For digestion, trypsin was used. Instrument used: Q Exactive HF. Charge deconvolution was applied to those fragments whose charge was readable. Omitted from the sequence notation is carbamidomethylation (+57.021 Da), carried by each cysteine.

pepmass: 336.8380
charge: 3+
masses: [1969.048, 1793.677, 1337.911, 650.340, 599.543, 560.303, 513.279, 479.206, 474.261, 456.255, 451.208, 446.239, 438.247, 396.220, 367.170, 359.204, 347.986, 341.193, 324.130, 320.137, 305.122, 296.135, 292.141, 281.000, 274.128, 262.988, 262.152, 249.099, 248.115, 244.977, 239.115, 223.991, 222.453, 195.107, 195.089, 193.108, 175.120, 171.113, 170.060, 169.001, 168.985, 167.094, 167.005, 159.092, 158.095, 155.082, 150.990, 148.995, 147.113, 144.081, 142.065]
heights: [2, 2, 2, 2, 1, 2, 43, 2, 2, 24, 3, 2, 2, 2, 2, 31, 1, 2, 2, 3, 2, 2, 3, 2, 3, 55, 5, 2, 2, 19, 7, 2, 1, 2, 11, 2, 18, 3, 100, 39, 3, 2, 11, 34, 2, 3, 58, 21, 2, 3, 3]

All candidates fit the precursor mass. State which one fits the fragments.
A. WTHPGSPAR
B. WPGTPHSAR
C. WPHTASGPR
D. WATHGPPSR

D - WATHGPPSR.

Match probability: 0.99
Fragment assignments:
175.120,y1
262.152,y2
359.204,y3
456.255,y4
513.279,y5
650.340,y6
158.095,y1-NH3
341.193,y3-H2O
438.247,y4-H2O
292.141,HGP internal
296.135,THG internal
159.092,immonium W